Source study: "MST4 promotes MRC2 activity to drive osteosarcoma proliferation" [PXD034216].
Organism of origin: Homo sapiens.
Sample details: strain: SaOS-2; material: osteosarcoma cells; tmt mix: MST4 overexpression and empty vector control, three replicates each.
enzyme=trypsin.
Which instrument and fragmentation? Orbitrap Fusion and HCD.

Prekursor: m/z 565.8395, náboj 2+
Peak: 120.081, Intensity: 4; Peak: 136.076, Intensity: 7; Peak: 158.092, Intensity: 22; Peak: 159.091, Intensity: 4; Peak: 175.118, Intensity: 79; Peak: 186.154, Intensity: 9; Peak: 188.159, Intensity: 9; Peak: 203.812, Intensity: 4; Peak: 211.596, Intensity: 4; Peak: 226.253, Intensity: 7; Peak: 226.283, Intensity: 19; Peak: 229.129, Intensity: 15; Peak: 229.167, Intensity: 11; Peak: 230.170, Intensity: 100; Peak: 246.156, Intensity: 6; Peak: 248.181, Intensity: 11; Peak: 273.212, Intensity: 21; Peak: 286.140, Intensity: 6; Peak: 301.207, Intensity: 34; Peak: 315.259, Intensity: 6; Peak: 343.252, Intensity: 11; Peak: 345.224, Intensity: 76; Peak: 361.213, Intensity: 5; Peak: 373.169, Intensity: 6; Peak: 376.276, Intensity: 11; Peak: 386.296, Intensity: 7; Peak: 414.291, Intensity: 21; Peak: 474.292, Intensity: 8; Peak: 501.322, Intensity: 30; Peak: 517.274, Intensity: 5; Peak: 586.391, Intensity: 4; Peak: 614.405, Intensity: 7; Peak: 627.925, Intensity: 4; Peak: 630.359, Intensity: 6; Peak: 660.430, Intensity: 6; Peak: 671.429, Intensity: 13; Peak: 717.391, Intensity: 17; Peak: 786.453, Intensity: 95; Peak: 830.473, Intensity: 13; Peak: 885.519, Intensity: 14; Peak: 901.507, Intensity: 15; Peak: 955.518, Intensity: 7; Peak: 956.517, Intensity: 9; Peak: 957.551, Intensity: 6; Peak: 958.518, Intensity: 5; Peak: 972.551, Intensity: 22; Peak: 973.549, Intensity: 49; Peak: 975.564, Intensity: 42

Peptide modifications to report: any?
Yes; a TMT 6/10/11-plex tag on the N-terminus.

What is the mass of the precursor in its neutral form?
The expression (m/z − 1.00728) × 2 evaluates to 1129.664 Da.

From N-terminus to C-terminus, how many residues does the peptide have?
The peptide is 9 residues long.

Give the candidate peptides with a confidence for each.
(tmt)-ALSLGDVAR - 0.99

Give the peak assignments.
[(230.170, "tag ion"), (786.453, "b6"), (175.118, "y1"), (345.224, "y3"), (301.207, "b1"), (501.322, "b3"), (158.092, "y1-17"), (273.212, "a1"), (414.291, "b2"), (717.391, "y7"), (229.129, "y2-17"), (885.519, "b7"), (830.473, "y8"), (671.429, "b5"), (614.405, "b4"), (386.296, "a2"), (286.140, "LGD internal"), (630.359, "y6"), (373.169, "SLGD internal"), (246.156, "y2"), (517.274, "y5")]

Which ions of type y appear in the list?
y1, y2, y3, y5, y6, y7 and y8.

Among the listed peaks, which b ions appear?
b1, b2, b3, b4, b5, b6 and b7.

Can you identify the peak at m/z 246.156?
m/z 246.156 represents y2, namely the last 2 residues (AR), charge 1+.

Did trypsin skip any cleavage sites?
No missed sites.